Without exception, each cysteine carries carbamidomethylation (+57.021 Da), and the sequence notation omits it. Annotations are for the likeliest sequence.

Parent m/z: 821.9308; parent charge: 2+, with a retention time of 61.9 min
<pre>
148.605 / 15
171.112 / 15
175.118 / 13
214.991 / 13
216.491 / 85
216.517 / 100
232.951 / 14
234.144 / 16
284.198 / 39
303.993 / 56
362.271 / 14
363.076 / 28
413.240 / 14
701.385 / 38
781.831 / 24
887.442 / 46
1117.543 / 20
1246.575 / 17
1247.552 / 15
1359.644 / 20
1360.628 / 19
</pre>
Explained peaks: y2 234.144 | y6 701.385 | y8 887.442 | y10 1117.543 | y11 1246.575 | y12 1359.644 | b2 171.112 | b3 284.198
Putative peptide: GIIIETEGEPELQSK (firm, 99%)
PTMs: none | Theoretical neutral mass: 1641.8461 Da | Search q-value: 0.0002 | Precursor neutral mass: 1641.847 Da | Residues whose order the peaks leave open: G1-I2, T6-E7, G8-E9, P10-Q13, S14-K15

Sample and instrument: The sample originates from Danio rerio. Sample conditions: material: photoreceptor outer segments (retina); genotype: bbs1 knockout; time: adult, 5 months; extract: sucrose gradient enriched outer segments. Proteins were subjected to digestion with trypsin. Instrument used: Q Exactive HF. Fragmentation used: HCD.